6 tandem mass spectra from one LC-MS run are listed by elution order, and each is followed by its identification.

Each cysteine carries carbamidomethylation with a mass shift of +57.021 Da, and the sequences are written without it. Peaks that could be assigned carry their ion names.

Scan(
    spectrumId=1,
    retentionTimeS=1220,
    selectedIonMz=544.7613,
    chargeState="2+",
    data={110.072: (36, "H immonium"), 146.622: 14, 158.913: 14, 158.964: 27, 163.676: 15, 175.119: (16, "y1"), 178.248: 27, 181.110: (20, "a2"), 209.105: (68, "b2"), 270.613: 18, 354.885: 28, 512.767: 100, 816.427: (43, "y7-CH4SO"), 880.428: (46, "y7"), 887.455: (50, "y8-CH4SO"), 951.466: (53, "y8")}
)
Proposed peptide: HAETM[+15.9949]SQIR - 90%
PTMs: oxidation on M5
Share of listed intensity explained: 58%
From protein: Glycine--tRNA ligase (gars-1, Q10039)

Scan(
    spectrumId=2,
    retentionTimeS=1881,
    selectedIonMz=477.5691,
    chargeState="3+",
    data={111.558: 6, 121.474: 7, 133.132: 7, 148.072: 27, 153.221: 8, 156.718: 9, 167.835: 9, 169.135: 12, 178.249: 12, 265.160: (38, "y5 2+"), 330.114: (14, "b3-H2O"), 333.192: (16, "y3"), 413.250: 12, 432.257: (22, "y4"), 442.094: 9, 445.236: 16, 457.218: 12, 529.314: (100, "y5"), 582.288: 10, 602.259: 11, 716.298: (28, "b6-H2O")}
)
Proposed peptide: EAM[+15.9949]KEEPAPVGTR - 90%
PTMs: oxidation on M3
Share of listed intensity explained: 57%
From protein: SUMO-activating enzyme subunit uba-2 (uba-2, Q9NAN1)

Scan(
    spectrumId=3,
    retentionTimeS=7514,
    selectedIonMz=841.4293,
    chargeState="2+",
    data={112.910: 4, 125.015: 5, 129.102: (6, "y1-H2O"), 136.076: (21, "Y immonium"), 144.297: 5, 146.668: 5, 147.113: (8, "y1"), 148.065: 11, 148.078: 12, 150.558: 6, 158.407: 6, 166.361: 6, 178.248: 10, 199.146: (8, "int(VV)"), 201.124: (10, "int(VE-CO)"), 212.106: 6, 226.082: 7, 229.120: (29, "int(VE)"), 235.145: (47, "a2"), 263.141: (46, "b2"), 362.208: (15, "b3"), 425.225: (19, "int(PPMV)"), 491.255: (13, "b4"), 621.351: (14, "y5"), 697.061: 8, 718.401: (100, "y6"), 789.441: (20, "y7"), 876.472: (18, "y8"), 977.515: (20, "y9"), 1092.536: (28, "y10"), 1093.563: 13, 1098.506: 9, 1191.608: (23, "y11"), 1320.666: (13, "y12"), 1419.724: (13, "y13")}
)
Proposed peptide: YVVEVDTSAPPMVFK - 98%
PTMs: none
Share of listed intensity explained: 80%
From protein: Ubiquitin carboxyl-terminal hydrolase 14 (usp-14, Q17361)

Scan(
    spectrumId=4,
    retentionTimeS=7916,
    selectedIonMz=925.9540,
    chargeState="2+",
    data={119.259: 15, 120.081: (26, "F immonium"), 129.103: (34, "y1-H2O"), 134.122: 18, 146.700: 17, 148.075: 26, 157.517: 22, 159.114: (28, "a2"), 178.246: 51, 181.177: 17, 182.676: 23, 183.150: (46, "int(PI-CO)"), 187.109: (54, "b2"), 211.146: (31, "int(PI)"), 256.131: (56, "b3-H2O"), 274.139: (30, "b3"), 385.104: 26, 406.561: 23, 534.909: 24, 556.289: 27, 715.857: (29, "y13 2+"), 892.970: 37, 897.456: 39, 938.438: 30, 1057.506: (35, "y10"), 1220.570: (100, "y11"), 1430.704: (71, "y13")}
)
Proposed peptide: SVSFPIYCASLAYASSK - 90%
PTMs: only the fixed ones
Share of listed intensity explained: 58%
From protein: EGF-like domain-containing protein (kola-2, Q21850)

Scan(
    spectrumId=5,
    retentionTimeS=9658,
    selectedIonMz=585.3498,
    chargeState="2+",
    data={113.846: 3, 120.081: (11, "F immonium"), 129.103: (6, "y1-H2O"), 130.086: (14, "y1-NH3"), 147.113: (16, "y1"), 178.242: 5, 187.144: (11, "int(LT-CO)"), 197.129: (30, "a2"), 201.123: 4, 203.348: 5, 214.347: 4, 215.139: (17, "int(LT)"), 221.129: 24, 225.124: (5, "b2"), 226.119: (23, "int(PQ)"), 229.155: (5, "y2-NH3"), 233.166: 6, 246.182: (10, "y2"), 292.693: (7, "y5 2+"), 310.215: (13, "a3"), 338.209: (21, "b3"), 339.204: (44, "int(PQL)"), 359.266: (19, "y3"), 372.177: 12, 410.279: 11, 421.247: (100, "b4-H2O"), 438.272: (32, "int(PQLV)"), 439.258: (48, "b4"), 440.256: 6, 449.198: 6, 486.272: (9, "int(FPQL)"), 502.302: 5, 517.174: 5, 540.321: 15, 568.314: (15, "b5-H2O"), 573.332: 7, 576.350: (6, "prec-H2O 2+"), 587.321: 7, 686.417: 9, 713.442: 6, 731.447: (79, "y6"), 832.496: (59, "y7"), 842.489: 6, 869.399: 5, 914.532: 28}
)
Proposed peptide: [-17.0265]-QLLTFPQLVK - 99%
PTMs: cyclisation to pyroglutamate on the N-terminus
Share of listed intensity explained: 77%
From protein: J domain-containing protein (dnj-29, Q9U1V9)

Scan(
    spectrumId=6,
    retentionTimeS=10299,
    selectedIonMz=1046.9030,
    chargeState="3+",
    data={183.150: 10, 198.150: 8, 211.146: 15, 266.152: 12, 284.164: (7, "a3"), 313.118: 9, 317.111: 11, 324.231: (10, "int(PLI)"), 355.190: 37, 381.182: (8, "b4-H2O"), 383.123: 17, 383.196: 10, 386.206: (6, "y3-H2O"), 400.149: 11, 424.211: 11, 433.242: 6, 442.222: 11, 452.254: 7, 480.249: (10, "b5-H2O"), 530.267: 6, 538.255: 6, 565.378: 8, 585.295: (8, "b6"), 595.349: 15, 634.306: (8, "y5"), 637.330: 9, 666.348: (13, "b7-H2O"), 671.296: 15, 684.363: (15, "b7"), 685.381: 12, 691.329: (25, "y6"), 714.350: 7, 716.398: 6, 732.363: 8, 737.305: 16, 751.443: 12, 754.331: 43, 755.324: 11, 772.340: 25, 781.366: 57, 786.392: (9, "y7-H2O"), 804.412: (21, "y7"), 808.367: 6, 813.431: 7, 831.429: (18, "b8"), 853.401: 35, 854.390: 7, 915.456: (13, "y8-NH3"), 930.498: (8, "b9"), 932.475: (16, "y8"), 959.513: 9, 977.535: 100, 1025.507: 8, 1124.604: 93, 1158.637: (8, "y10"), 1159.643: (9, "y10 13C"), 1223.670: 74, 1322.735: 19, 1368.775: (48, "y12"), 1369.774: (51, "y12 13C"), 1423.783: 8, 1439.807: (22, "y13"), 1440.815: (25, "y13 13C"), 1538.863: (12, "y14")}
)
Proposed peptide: VDPSVSVFVDVQNTLVAPLIIQLGTEEQK - 90%
PTMs: none
Share of listed intensity explained: 32%
From protein: Short/branched chain specific acyl-CoA dehydrogenase, mitochondrial (acdh-3, O44549)

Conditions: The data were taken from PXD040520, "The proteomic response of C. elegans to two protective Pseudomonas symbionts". Species: Caenorhabditis elegans. About 1,500 worms per replicate were lysed with SDS/guanidinium buffer, sonicated with glass beads, reduced, alkylated and digested by SP3. Label-free DDA HCD nanoLC-MS/MS used a 2 h gradient on a 50 cm C18 column with an Orbitrap Fusion Lumos. Sample conditions: material: whole body; genotype: wild type; treatment: Pseudomonas lurida MYb11; time: 12 h post L4 (young adult); medium: peptone-free medium plates. Enzyme: trypsin. Spectra were recorded on Orbitrap Fusion Lumos using HCD fragmentation.